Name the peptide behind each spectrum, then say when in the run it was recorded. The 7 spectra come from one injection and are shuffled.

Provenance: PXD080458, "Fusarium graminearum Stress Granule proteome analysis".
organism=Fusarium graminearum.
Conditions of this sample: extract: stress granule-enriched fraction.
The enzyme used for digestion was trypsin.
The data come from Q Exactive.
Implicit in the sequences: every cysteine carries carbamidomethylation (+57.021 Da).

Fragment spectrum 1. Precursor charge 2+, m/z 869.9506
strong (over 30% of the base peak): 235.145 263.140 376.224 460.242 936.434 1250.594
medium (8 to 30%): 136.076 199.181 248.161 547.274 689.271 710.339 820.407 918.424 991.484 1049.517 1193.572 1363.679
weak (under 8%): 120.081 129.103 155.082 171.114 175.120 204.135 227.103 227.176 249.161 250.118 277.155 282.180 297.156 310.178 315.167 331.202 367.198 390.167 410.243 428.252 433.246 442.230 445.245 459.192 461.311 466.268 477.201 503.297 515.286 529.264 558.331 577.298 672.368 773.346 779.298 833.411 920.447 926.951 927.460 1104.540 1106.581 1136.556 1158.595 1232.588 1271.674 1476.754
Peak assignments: y_1-H2O = 129.103; Imm-Y = 136.076; internal IG = 171.114; internal LI-CO = 199.181; internal PE = 227.103; internal LI = 227.176; a_2 = 235.145; y_2 = 248.161; internal YL-CO = 249.161; b_2 = 263.140; internal YL = 277.155; internal IGGS = 315.167; b_3 = 376.224; internal PEY = 390.167; y_4-H2O = 442.230; y_4 = 460.242; internal PEYS = 477.201; y_5-H2O = 529.264; y_5 = 547.274; b_7-H2O = 672.368; y_6 = 710.339; y_8-H2O = 918.424; y_8 = 936.434; y_9 = 1049.517; y_10 = 1136.556; y_11 = 1193.572; y_12-H2O = 1232.588; y_12 = 1250.594; y_13 = 1363.679; y_14 = 1476.754
Leading candidate: VYLIGGSIPEYSPDTK (prob. 0.99)
Retention time: 48.3 min

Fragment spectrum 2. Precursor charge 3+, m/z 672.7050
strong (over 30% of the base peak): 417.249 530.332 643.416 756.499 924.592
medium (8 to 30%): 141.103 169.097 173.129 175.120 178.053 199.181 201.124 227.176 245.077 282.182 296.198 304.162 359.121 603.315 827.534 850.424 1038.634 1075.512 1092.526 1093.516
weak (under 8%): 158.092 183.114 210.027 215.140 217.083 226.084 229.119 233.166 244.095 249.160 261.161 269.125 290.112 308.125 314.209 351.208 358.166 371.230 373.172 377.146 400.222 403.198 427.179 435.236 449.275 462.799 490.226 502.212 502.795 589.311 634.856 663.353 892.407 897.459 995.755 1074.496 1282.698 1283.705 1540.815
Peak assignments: internal PA-CO = 141.103; y_1-NH3 = 158.092; internal PA = 169.097; a_2 = 173.129; y_1 = 175.120; b_2-H2O = 183.114; internal LL-CO = 199.181; b_2 = 201.124; internal DE-CO = 217.083; internal EN-H2O = 226.084; internal LL = 227.176; internal ID = 229.119; internal EN = 244.095; internal DE = 245.077; internal PAL = 282.182; internal YGS-H2O = 290.112; b_3-H2O = 296.198; y_2 = 304.162; internal YGS = 308.125; b_3 = 314.209; internal DEN = 359.121; internal GSID = 373.172; y_3-NH3 = 400.222; y_3 = 417.249; y_8^2 = 462.799; y_4 = 530.332; b_6-H2O = 603.315; y_5 = 643.416; y_6 = 756.499; y_7 = 827.534; y_8 = 924.592; y_9 = 1038.634; b_10 = 1092.526; y_11 = 1282.698; y_11 iso1 = 1283.705
Leading candidate: ISLYGSIDENPALLILER (prob. 0.99)
Retention time: 68.6 min

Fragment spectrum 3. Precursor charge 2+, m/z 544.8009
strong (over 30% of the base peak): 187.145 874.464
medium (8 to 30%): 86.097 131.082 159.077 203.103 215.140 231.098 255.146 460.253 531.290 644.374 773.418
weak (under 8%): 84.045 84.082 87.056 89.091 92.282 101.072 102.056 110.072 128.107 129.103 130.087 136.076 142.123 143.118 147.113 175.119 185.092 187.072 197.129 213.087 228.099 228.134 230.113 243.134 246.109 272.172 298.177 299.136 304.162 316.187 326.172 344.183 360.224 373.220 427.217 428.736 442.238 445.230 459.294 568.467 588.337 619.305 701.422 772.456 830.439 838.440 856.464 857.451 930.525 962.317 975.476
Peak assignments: Imm-E-H2O = 84.045; Imm-L/I = 86.097; Imm-E = 102.056; internal AS-CO = 131.082; internal AS = 159.077; y_1 = 175.119; a_2 = 187.145; b_2-H2O = 197.129; internal TE-CO = 203.103; internal TE-H2O = 213.087; b_2 = 215.140; internal TE = 231.098; internal EL = 243.134; y_2-NH3 = 255.146; y_2 = 272.172; b_3-H2O = 298.177; b_3 = 316.187; internal ITE-H2O = 326.172; internal ITE = 344.183; y_3 = 373.220; b_4-H2O = 427.217; y_4-H2O = 442.238; b_4 = 445.230; y_4 = 460.253; y_5 = 531.290; y_6 = 644.374; y_7 = 773.418; y_8 = 874.464
Leading candidate: TITELASTPR (prob. 0.99)
Retention time: 29.2 min

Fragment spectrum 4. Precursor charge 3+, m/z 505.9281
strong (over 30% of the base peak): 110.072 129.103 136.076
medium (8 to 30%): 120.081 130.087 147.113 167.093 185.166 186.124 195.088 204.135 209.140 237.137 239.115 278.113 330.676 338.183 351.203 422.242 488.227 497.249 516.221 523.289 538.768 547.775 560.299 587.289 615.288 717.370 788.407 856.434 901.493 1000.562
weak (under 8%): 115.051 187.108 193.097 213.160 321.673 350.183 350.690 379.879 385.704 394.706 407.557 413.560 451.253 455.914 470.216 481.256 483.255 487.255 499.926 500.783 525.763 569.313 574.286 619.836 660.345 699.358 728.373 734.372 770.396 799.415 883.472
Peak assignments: Imm-H = 110.072; b_2 = 115.051; Imm-F = 120.081; y_1-H2O = 129.103; y_1-NH3 = 130.087; Imm-Y = 136.076; y_1 = 147.113; internal GH-CO = 167.093; internal VI-CO = 185.166; y_2-H2O = 186.124; y_2-NH3 = 187.108; internal GH = 195.088; y_2 = 204.135; internal HV-CO = 209.140; internal VI = 213.160; internal HV = 237.137; internal TH = 239.115; b_3 = 278.113; y_6-H2O^2 = 321.673; y_6^2 = 330.676; internal THV = 338.183; y_7-H2O^2 = 350.183; y_3 = 351.203; y_8-H2O^2 = 385.704; y_8^2 = 394.706; y_12^3 = 413.560; y_4 = 422.242; y_9^2 = 451.253; a_5 = 488.227; b_10^2 = 497.249; precursor-H2O^3 = 499.926; y_10^2 = 500.783; b_5 = 516.221; y_5 = 523.289; b_11-H2O^2 = 538.768; b_11^2 = 547.775; y_11^2 = 569.313; b_12-H2O^2 = 574.286; b_6 = 615.288; y_12^2 = 619.836; y_6 = 660.345; y_7-H2O = 699.358; y_7 = 717.370; b_7 = 728.373; y_8-H2O = 770.396; y_8 = 788.407; b_8 = 799.415; b_9 = 856.434; y_9-H2O = 883.472; y_9 = 901.493; y_10 = 1000.562
Leading candidate: GGYTHVIAGHTAFGK (prob. 0.99)
Retention time: 26.6 min

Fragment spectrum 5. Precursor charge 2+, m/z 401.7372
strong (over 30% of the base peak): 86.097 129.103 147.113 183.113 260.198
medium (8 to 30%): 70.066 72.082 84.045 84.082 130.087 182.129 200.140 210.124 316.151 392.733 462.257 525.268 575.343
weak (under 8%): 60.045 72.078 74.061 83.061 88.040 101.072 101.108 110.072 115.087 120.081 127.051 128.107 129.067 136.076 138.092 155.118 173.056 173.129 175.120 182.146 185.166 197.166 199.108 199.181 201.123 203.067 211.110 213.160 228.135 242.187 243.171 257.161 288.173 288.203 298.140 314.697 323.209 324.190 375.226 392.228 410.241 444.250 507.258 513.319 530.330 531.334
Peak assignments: Imm-S = 60.045; Imm-V = 72.082; Imm-Q-NH3 = 84.045; Imm-K-NH3 = 84.082; Imm-L/I = 86.097; Imm-D = 88.040; a_1 = 101.072; Imm-K = 101.108; y_1-H2O = 129.103; y_1-NH3 = 130.087; y_1 = 147.113; internal LS-CO = 173.129; internal LS-H2O = 183.113; internal VL-CO = 185.166; a_2 = 200.140; internal LS = 201.123; internal SD = 203.067; b_2-H2O = 210.124; b_2-NH3 = 211.110; internal VL = 213.160; b_2 = 228.135; y_2-H2O = 242.187; y_2-NH3 = 243.171; y_2 = 260.198; y_5^2 = 288.173; internal LSD-H2O = 298.140; internal LSD = 316.151; b_3-H2O = 323.209; b_3-NH3 = 324.190; y_3 = 375.226; precursor-H2O^2 = 392.733; b_4-H2O = 410.241; y_4-H2O = 444.250; y_4 = 462.257; b_5-H2O = 525.268; y_5 = 575.343
Leading candidate: QVLSDLK (prob. 0.99)
Retention time: 27.0 min

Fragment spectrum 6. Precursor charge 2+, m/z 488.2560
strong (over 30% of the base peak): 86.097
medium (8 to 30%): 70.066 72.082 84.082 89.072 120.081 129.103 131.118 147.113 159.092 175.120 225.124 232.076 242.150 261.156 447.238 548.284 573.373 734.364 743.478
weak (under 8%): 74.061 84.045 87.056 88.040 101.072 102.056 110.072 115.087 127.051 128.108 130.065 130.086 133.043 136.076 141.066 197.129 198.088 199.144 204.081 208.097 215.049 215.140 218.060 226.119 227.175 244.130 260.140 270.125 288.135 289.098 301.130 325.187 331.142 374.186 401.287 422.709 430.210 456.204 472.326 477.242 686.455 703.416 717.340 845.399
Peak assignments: Imm-T = 74.061; Imm-Q-NH3 = 84.045; Imm-K-NH3 = 84.082; Imm-L/I = 86.097; Imm-N = 87.056; Imm-Q = 101.072; y_1-H2O = 129.103; y_1-NH3 = 130.086; y_1 = 147.113; Imm-W = 159.092; b_2-NH3 = 225.124; b_2 = 242.150; y_2-NH3 = 244.130; internal WT-CO = 260.140; y_2 = 261.156; internal WT-H2O = 270.125; internal WT = 288.135; internal WN = 301.130; y_6-H2O^2 = 422.709; y_3-NH3 = 430.210; y_3 = 447.238; y_4 = 548.284; y_5-NH3 = 717.340; y_5 = 734.364; y_6-NH3 = 845.399
Leading candidate: LQWTWNK (prob. 0.99)
Retention time: 42.2 min

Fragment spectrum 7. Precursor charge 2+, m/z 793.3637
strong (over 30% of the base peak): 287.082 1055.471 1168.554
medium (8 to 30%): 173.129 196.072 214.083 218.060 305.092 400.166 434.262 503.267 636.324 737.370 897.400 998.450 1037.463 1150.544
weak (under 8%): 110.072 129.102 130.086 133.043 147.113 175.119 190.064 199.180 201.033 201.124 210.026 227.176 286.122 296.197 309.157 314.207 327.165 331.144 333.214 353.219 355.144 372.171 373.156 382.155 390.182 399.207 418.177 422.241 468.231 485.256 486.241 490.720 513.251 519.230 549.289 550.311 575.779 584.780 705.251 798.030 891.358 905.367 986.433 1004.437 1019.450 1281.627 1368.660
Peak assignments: y_1-H2O = 129.102; y_1-NH3 = 130.086; Imm-C(cam) = 133.043; y_1 = 147.113; internal SI-CO = 173.129; a_2 = 190.064; internal IL-CO = 199.180; internal SI = 201.124; b_2 = 218.060; internal IL = 227.176; b_3-H2O = 287.082; internal SIL-H2O = 296.197; b_3 = 305.092; internal SIL = 314.207; y_3 = 333.214; a_4 = 390.182; b_4-H2O = 400.166; b_4 = 418.177; y_4 = 434.262; y_9-H2O^2 = 490.720; b_5-H2O = 513.251; y_10-H2O^2 = 519.230; y_5 = 549.289; y_11-H2O^2 = 575.779; y_11^2 = 584.780; y_6 = 636.324; y_7 = 737.370; y_8 = 897.400; y_9 = 998.450; y_10-H2O = 1037.463; y_10 = 1055.471; y_11-H2O = 1150.544; y_11 = 1168.554; y_12 = 1281.627; y_13 = 1368.660
Leading candidate: GCSILGTCTSDTSVK (prob. 0.99)
Retention time: 31.7 min